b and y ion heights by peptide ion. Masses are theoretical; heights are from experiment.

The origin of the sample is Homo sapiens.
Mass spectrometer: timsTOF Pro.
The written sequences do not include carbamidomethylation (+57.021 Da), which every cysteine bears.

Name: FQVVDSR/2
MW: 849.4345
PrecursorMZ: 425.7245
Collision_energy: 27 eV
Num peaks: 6
262.15 232 y2
276.13 437 b2
377.18 308 y3
476.25 291 y4
575.31 999 y5
703.37 470 y6

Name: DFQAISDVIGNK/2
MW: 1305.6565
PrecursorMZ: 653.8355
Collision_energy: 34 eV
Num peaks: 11
263.10 335 b2
318.18 420 y3
391.16 495 b3
431.26 702 y4
462.20 424 b4
530.33 664 y5
645.36 349 y6
732.39 999 y7
845.47 579 y8
916.51 509 y9
1044.57 434 y10

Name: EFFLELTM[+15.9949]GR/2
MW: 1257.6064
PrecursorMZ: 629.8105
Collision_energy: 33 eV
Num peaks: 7
424.19 723 b3
480.22 462 y4
593.31 716 y5
722.35 388 y6
779.40 999 b6
835.43 306 y7
982.50 283 y8

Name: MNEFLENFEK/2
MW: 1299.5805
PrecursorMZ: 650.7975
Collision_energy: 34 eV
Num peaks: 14
246.09 283 b2
375.13 511 b3
423.22 316 y3
522.20 186 b4
537.27 302 y4
635.29 344 b5
666.31 638 y5
764.33 117 b6
779.39 999 y6
878.37 175 b7
926.46 597 y7
1025.44 194 b8
1055.50 389 y8
1169.55 214 y9

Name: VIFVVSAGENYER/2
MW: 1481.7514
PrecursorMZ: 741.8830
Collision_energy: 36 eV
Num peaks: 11
360.23 660 b3
459.30 482 b4
581.27 660 y4
710.31 660 y5
767.33 270 y6
773.46 373 b8
838.37 215 y7
925.40 999 y8
1024.47 308 y9
1123.54 144 y10
1270.61 277 y11

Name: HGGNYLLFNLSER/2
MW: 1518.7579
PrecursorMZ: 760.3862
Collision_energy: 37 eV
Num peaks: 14
366.15 554 b4
529.22 202 b5
618.32 999 y5
642.30 761 b6
755.38 368 b7
765.39 466 y6
878.47 404 y7
902.45 254 b8
991.56 300 y8
1129.58 585 b10
1216.61 238 b11
1268.66 476 y10
1325.68 248 y11
1382.71 621 y12

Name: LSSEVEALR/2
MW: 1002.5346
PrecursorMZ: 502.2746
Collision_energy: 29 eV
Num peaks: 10
201.12 490 b2
288.20 573 y2
359.24 541 y3
417.20 266 b4
488.28 683 y4
587.35 532 y5
716.35 399 b7
716.39 188 y6
803.43 999 y7
890.46 316 y8

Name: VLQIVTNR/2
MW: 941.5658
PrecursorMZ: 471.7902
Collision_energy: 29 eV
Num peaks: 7
213.16 228 b2
341.22 234 b3
390.21 254 y3
489.28 473 y4
602.36 999 y5
730.42 929 y6
843.50 283 y7

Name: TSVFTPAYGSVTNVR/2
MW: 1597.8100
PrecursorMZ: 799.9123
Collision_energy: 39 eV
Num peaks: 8
288.16 945 b3
675.38 776 y6
867.42 616 b8
895.46 892 y8
924.45 945 b9
966.50 999 y9
1063.55 553 y10
1311.67 375 y12

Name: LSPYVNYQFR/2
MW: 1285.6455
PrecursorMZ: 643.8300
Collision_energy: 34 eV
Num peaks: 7
298.18 999 b3
450.25 820 y3
560.31 841 b5
727.35 894 y5
826.42 473 y6
989.48 599 y7
1086.54 484 y8

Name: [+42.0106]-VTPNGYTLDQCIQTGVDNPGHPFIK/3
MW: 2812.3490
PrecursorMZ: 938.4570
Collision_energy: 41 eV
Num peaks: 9
641.33 861 y12++
698.40 577 y6
795.45 203 y7
905.95 625 y16++
963.46 999 y17++
1024.52 739 y9
1070.53 455 y19++
1123.59 853 y10
1180.61 227 y11

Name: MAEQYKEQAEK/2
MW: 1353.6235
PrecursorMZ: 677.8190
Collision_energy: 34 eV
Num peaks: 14
276.16 682 y2
460.19 682 b4
475.25 564 y4
604.29 999 y5
623.25 252 b5
732.39 290 y6
880.39 134 b7
895.45 403 y7
1008.45 532 b8
1023.51 161 y8
1079.48 301 b9
1152.55 462 y9
1208.53 365 b10
1223.59 419 y10

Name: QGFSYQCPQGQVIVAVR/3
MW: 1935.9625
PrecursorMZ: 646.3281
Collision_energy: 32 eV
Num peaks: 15
333.16 227 b3
444.29 436 y4
533.82 811 y10++
557.38 401 y5
583.25 284 b5
656.45 428 y6
711.31 545 b6
784.50 672 y7
841.53 999 y8
871.34 279 b7
968.39 244 b8
969.58 358 y9
1066.64 449 y10
1096.45 87 b9
1226.67 188 y11